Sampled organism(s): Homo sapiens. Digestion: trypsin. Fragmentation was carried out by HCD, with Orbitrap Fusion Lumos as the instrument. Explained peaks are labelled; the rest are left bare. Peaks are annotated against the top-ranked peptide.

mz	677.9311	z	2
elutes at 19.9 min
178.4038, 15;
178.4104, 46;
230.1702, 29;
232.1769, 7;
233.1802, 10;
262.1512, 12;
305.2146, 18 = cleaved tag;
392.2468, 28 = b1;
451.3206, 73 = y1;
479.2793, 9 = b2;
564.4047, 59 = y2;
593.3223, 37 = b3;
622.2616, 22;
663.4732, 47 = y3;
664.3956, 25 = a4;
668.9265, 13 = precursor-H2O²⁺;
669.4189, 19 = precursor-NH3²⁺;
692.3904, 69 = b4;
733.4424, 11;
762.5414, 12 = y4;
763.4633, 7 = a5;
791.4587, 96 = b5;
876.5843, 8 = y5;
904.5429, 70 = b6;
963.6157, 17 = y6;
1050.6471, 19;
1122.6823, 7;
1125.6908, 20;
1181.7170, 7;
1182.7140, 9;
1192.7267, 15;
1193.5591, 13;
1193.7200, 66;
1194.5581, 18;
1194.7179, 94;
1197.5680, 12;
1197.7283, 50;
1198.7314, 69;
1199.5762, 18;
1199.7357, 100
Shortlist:
* [TMTpro]-SSNVVIK[TMTpro] (uncertain)
* [TMTpro]-SSNVVLK[TMTpro] (uncertain)